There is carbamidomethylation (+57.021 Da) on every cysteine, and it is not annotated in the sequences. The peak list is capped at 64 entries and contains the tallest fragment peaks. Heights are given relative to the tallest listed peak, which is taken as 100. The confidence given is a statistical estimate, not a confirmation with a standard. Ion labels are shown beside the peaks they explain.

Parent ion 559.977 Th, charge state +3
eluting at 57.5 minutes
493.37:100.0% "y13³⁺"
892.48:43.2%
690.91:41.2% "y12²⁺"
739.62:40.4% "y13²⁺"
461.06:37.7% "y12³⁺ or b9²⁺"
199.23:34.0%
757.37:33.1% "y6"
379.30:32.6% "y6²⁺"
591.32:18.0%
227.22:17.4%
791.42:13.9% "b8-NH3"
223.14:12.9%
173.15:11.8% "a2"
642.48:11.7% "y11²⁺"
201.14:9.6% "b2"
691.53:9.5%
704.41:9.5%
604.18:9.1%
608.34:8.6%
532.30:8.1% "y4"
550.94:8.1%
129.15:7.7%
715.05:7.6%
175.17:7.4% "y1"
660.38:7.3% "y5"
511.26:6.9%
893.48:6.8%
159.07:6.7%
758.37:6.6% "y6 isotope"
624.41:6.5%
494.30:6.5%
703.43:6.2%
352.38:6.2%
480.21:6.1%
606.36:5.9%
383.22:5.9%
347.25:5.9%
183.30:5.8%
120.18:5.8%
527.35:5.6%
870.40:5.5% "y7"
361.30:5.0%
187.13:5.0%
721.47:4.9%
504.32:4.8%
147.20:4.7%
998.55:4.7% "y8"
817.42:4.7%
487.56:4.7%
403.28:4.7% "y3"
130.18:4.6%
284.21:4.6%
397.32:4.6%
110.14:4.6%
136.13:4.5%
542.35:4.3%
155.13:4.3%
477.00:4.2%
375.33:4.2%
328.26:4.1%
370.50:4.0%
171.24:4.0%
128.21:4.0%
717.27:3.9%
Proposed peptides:
1) VTPPGLDKLPQEVER [99%]
Explained intensity: 51%; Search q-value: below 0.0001; Observed mass: 1676.909 Da; Stretches of unproven order: V1-T2, G5-D7, V13-E14

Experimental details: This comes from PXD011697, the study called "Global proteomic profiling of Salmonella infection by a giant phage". In terms of species, the sample is from Salmonella phage SPN3US. The sample: material: cells; medium: M9CA medium with glucose. enzyme=trypsin. Spectra were acquired on Orbitrap Fusion Lumos. Expect fragment mass errors of up to 0.5 m/z.